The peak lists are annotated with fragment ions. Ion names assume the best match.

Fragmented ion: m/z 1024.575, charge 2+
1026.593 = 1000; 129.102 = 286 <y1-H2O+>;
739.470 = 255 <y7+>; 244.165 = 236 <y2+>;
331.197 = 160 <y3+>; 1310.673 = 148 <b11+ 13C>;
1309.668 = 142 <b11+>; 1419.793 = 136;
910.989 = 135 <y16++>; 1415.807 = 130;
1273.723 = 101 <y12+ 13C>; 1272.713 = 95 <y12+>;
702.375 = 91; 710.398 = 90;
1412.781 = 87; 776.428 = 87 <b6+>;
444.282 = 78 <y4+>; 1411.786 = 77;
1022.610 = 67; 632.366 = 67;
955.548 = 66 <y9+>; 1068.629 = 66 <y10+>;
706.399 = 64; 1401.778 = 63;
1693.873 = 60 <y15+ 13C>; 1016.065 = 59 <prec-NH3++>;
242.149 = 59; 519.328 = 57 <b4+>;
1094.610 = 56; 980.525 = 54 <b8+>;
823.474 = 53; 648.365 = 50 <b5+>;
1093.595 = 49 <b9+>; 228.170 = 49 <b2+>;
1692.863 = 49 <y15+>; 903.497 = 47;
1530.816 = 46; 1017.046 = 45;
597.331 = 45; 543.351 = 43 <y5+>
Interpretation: VKKYEQGFITDPVVLSPK
ID confidence: confident
PTMs: none | Elemental formula: C96H154N22O27 | Source protein: Inosine-5'-monophosphate dehydrogenase 2 (IMPDH2, P12268) | Protein positions: 107-124 | Species: Homo sapiens | Neutral mass: 2047.135 Da | Stretches of unproven order: V1-K2, G7-F8, T10-D11, P12-V13, P17-K18

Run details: Sample source (organism): Homo sapiens. Sample details: extract: whole proteome; method: triplex SILAC (light/medium/heavy), basic reversed-phase fractionation, Q Exactive; silac mix: light lenalidomide 1 uM, medium lenalidomide 10 uM, heavy DMSO; fraction: 11. For digestion, trypsin was used. The spectra were recorded with HCD fragmentation.